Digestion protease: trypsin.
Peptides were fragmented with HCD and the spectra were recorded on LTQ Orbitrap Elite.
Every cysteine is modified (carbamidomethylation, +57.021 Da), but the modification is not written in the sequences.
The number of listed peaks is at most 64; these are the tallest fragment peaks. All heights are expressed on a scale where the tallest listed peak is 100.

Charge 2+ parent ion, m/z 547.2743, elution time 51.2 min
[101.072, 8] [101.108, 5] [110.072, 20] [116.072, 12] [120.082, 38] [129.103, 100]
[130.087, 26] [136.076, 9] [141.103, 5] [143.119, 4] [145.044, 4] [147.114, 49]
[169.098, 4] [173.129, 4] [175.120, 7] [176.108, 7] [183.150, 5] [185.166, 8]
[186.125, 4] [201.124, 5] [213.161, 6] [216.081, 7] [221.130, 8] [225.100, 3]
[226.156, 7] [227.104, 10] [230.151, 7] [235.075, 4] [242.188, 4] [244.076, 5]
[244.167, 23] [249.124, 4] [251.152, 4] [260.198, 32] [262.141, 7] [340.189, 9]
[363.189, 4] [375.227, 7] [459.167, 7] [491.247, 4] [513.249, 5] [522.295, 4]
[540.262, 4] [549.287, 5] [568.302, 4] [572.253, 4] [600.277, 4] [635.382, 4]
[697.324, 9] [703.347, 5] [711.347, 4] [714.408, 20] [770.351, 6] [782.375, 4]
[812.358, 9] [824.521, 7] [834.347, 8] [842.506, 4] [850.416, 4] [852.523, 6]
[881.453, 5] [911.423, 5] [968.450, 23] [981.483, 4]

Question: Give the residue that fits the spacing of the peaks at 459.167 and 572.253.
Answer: The residue mass of leucine or isoleucine (L/I) is 113.084, which matches the gap of 113.086.

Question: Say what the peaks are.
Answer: 129.103 y1-H2O, 147.114 y1, 120.082 Imm-F, 260.198 y2, 130.087 y1-NH3, 110.072 Imm-H, 834.347 b7, 375.227 y3, 459.167 b4, 770.351 b7-CH4SO, 513.249 internal-HIFD, 101.108 Imm-K, 572.253 b5, 242.188 y2-H2O, 522.295 y4, 235.075 b2, 635.382 y5

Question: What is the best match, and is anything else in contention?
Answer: M(+15.99)SSHIFDLK
Match confidence: 0.99

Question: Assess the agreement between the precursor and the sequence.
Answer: Calculation gives m/z 547.2710, hence an error of +6.1 ppm.

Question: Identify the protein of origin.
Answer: NADH-cytochrome b5 reductase 2 (MCR1, Q59M70), residues 130 to 138.

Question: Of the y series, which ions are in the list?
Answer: y1, y2, y3, y4 and y5.